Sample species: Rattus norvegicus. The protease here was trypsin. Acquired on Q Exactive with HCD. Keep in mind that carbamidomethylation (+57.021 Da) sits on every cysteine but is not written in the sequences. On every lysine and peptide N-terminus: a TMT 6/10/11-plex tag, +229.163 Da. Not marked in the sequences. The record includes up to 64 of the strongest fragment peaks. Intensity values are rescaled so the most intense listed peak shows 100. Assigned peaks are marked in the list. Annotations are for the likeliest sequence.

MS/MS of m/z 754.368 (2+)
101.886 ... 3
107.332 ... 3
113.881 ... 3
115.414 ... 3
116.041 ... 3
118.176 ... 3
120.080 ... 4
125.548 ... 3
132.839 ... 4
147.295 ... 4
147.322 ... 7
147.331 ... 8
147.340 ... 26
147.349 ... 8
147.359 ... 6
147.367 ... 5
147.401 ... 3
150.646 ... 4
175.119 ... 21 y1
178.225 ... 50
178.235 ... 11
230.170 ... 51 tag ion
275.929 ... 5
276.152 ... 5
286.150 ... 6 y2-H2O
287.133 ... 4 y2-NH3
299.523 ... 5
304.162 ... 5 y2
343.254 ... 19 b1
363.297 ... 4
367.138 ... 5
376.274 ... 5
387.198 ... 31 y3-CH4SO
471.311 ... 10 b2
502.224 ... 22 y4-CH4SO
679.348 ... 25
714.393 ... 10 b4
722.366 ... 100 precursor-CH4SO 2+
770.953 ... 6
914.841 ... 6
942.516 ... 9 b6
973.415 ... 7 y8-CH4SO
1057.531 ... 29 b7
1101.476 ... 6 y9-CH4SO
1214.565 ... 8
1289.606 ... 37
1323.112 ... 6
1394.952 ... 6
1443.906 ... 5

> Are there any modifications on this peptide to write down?
Yes. Modification(s): oxidation on M8.

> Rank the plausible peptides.
LQNELDDM[Oxidation]ER (99%)

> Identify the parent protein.
Coiled-coil domain containing 136 (Ccdc136, D4AAR7), residues 290 to 299.

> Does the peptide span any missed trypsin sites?
There are none.

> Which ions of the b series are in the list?
b1, b2, b4, b6 and b7.